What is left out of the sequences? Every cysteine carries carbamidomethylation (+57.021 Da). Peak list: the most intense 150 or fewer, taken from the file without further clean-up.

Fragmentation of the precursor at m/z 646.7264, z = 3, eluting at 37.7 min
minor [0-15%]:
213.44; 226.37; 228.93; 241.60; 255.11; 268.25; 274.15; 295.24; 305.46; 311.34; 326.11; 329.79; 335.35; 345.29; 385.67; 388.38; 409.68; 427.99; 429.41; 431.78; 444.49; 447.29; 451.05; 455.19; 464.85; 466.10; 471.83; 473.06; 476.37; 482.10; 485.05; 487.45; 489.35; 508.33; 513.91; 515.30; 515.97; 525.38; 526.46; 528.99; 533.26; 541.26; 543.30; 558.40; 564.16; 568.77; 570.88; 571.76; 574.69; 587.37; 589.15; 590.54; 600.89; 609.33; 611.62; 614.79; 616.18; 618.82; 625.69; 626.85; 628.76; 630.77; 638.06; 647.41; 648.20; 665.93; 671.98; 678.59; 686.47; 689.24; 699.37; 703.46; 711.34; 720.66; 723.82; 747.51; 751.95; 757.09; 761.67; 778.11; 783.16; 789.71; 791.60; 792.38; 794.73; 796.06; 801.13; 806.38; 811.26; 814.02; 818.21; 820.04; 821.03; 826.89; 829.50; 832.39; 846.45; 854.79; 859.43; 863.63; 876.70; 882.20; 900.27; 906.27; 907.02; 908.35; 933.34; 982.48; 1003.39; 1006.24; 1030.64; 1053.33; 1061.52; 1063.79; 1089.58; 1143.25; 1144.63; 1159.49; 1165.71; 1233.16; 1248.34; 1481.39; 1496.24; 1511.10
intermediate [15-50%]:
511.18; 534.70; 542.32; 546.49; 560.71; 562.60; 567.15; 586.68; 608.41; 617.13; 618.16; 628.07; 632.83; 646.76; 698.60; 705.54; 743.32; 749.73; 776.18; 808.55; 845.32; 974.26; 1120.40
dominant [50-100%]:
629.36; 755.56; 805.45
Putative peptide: VIANSVKVPIVLYNVPGR
Certainty: very strong
Mods: none
Elemental formula: C90H152N24O23
Precursor mass error: +5.7 ppm
Matched intensity: 25%
Backbone bonds with an ion: 7 of 17
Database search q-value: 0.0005
From protein: 4-hydroxy-tetrahydrodipicolinate synthase (dapA, A0A2T5IHH5)
Taxon: Trichococcus patagoniensis
Assigned peaks: 542.32 is y5 | 705.54 is y6 | 1030.64 is y9 | 515.97 is y9²⁺ | 863.63 is y16²⁺ | 511.18 is b10²⁺ | 617.13 is b12²⁺ | 698.60 is b13²⁺ | 755.56 is b14²⁺ | 805.45 is b15²⁺ | 525.38 is y5-NH3 | 845.32 is b16-H2O²⁺ | 543.30 is y5 isotope

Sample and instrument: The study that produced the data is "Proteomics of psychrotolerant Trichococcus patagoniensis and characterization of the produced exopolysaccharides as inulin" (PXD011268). Taxonomy: Trichococcus patagoniensis. Sample conditions: strain: DSM 18806T; material: cells; treatment: growth at 30 °C; extract: French press lysate, in-gel tryptic digest; fraction: gel slice c. Enzymatic digestion was performed using trypsin. Setup: LTQ Orbitrap, CID. MS2 resolution: low (0.5 m/z tolerance).